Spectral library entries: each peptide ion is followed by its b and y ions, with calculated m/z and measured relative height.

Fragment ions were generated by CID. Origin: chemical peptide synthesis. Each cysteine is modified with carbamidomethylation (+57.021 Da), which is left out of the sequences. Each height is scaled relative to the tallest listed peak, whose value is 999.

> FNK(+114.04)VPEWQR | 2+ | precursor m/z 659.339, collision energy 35
715.352;999 "y(5)",
603.325;559 "b(4)",
814.421;180 "y(6)",
504.257;140 "b(3)",
585.804;130 "y(8)(2+)",
528.783;120 "y(7)(2+)",
489.257;60 "y(3)",
1015.500;30 "b(7)",
1056.558;30 "y(7)",
303.178;20 "y(2)",
618.299;20 "y(4)",
829.420;20 "b(6)",
1143.558;20 "b(8)",
262.119;10 "b(2)"

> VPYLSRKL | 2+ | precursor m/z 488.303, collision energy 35
438.769;999 "y(7)(2+)",
779.477;140 "y(6)",
422.756;120 "b(7)(2+)",
390.242;100 "y(6)(2+)",
616.414;100 "y(5)",
503.330;80 "y(4)",
197.128;30 "b(2)",
360.192;30 "b(3)",
473.276;20 "b(4)",
876.530;20 "y(7)",
260.197;10 "y(2)",
716.409;10 "b(6)"

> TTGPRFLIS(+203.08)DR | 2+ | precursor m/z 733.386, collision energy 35
632.338;999 "y(9)(2+)",
1291.653;120 "b(10)",
1263.669;30 "y(9)",
693.341;20 "y(4)",
953.494;20 "y(6)",
603.828;10 "y(8)(2+)",
886.515;10 "b(8)"

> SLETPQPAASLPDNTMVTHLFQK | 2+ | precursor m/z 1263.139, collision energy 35
1048.036;999 "y(19)(2+)",
1430.710;879 "y(12)",
1098.560;589 "y(20)(2+)",
1219.623;509 "y(22)(2+)",
1869.953;330 "y(17)",
1163.081;320 "y(21)(2+)",
1218.630;300 "y(10)",
935.480;220 "y(17)(2+)",
672.383;210 "y(5)",
1630.826;210 "y(14)",
1701.863;190 "y(15)",
1095.568;180 "b(11)",
773.430;150 "y(6)",
1543.794;150 "y(13)",
895.452;130 "b(9)",
982.484;130 "b(10)",
872.499;90 "y(7)",
1192.621;90 "b(12)",
656.325;80 "b(6)",
995.981;80 "b(19)(2+)",
999.509;80 "y(18)(2+)",
1126.057;80 "b(21)(2+)",
1052.523;70 "b(20)(2+)",
1333.657;70 "y(11)",
1853.895;70 "b(18)",
535.324;60 "y(4)",
1003.539;60 "y(8)",
1104.587;60 "y(9)",
422.240;50 "y(3)",
431.214;50 "b(4)",
824.415;50 "b(8)",
772.401;40 "y(13)(2+)",
1307.648;40 "b(13)",
1522.738;40 "b(15)",
1752.847;40 "b(17)",
528.266;30 "b(5)",
753.378;30 "b(7)",
851.435;30 "y(15)(2+)",
1772.900;30 "y(16)",
1990.954;30 "b(19)"

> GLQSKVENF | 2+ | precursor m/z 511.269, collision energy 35
426.217;999 "y(7)(2+)",
482.759;604 "y(8)(2+)",
723.367;558 "y(6)",
856.452;511 "b(8)",
742.409;441 "b(7)",
280.129;349 "y(2)",
166.086;209 "y(1)",
851.426;209 "y(7)",
613.367;186 "b(6)",
636.335;186 "y(5)",
299.171;163 "b(3)",
386.203;139 "b(4)",
409.172;139 "y(3)",
428.730;139 "b(8)(2+)",
171.113;116 "b(2)",
371.708;46 "b(7)(2+)",
257.653;23 "b(5)(2+)"

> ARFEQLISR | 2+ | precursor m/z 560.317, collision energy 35
616.378;999 "y(5)",
488.319;493 "y(4)",
504.257;430 "b(4)",
892.489;379 "y(7)",
745.420;354 "y(6)",
858.483;291 "b(7)",
945.515;152 "b(8)",
175.119;139 "y(1)",
262.151;126 "y(2)",
375.235;126 "y(3)",
632.315;101 "b(5)",
244.663;76 "y(4)(2+)",
228.146;63 "b(2)",
524.799;63 "y(8)(2+)",
316.661;51 "b(5)(2+)",
373.214;25 "y(6)(2+)",
446.748;25 "y(7)(2+)",
473.261;25 "b(8)(2+)"

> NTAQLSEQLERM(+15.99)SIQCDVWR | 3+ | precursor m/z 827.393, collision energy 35
863.383;999 "y(6)",
744.352;673 "b(7)",
809.399;515 "b(14)(2+)",
1097.523;473 "y(17)(2+)",
1133.041;421 "y(18)(2+)",
1033.493;358 "y(16)(2+)",
735.324;294 "y(5)",
976.467;284 "y(7)",
1060.491;273 "b(18)(2+)",
709.341;200 "b(12)(2+)",
752.857;189 "b(13)(2+)",
873.428;126 "b(15)(2+)",
933.435;126 "y(14)(2+)",
575.294;116 "y(4)",
748.343;116 "y(11)(2+)",
1153.531;116 "b(19)(2+)",
361.198;95 "y(2)",
683.821;95 "y(10)(2+)",
804.885;95 "y(12)(2+)",
635.823;84 "b(11)(2+)",
953.443;84 "b(16)(2+)",
1063.499;63 "y(8)",
528.278;53 "b(5)",
985.495;53 "b(9)",
1114.537;53 "b(10)",
1210.534;53 "y(9)",
432.195;42 "y(6)(2+)",
460.267;42 "y(3)",
868.914;42 "y(13)(2+)",
1010.957;42 "b(17)(2+)",
1270.639;42 "b(11)",
415.194;32 "b(4)",
605.771;32 "y(9)(2+)",
615.310;32 "b(6)",
488.737;21 "y(7)(2+)",
872.411;21 "b(8)",
1183.565;21 "y(19)(2+)",
1617.790;21 "b(14)",
288.150;11 "y(4)(2+)",
532.253;11 "y(8)(2+)"

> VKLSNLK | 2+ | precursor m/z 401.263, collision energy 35
574.356;999 "y(5)",
351.729;270 "y(6)(2+)",
228.171;160 "b(2)",
461.272;120 "y(4)",
702.451;40 "y(6)",
341.255;30 "b(3)",
655.414;30 "b(6)",
147.113;20 "y(1)",
374.240;20 "y(3)",
428.287;20 "b(4)"

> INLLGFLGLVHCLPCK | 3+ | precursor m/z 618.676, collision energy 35
700.862;999 "y(12)(2+)",
814.370;759 "y(6)",
757.405;639 "y(13)(2+)",
870.968;180 "y(15)(2+)",
341.218;160 "b(3)",
228.134;120 "b(2)",
542.276;90 "y(9)(2+)",
672.352;80 "y(11)(2+)",
454.302;60 "b(4)",
598.818;60 "y(10)(2+)",
404.196;20 "y(3)",
513.765;20 "y(8)(2+)",
407.689;10 "y(6)(2+)"

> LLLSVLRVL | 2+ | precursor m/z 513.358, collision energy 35
799.540;999 "y(7)",
500.355;979 "y(4)",
686.456;669 "y(6)",
447.810;559 "b(8)(2+)",
795.545;470 "b(7)",
227.175;420 "b(2)",
400.274;330 "y(7)(2+)",
894.614;330 "b(8)",
387.271;300 "y(3)",
599.424;260 "y(5)",
398.276;220 "b(7)(2+)",
526.360;190 "b(5)",
340.259;180 "b(3)",
231.170;170 "y(2)",
427.292;130 "b(4)",
639.444;130 "b(6)",
456.816;80 "y(8)(2+)",
912.624;30 "y(8)",
300.216;20 "y(5)(2+)"